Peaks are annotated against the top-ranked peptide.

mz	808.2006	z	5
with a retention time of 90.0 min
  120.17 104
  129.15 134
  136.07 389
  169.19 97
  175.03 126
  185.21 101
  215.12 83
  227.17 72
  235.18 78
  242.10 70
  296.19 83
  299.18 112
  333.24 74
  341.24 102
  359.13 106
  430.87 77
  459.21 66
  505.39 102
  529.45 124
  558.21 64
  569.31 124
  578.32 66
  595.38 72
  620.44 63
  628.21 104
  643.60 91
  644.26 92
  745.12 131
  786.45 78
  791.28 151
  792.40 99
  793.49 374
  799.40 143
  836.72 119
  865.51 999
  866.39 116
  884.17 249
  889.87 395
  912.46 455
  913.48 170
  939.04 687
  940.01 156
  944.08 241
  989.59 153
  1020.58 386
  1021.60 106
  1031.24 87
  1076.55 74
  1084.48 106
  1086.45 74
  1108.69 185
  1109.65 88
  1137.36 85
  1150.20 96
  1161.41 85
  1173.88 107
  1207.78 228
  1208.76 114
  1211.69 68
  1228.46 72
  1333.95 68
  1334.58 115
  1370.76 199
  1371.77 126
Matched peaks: y16 2+ (865.51), y17 2+ (939.04), b8 (912.46), y24 3+ (889.87), immonium Y (136.07), y18 2+ (1020.58), y14 2+ (793.49), y25 3+ (944.08), b11 (1207.78), b12 (1370.76), b10 (1108.69), b8 13C (913.48), b7 (799.40), b12 13C (1371.77), y1 (175.03), y24 2+ (1334.58), b11 13C (1208.76), y9 (1084.48), immonium F (120.17), b9 2+ (505.39), b10 13C (1109.65), b3-H2O (296.19), y22 2+ (1228.46), y10 2+ (578.32)
Candidate peptides:
  SLLDRLTIPVVYPDGTEQYFGSPSDMASTAEHIRDR | high, 99%
Modified residues: none; Chemical formula: C176H274N48O59S; Monoisotopic mass: 4035.9636 Da; Precursor error: +0.7 ppm; Bonds covered: 14 of 35; Protein's organism: Mus musculus; Measured neutral mass: 4035.967 Da

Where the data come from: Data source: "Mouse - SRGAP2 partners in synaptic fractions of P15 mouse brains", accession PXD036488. Sample source (organism): Mus musculus. Conditions of this sample: strain: Swiss; material: brain synaptic membrane fraction; time: postnatal day 15; extract: co-immunoprecipitation, on-bead tryptic digest. The protease used was trypsin. Setup: Orbitrap Fusion, HCD. Expect fragment mass errors of up to 0.5 m/z.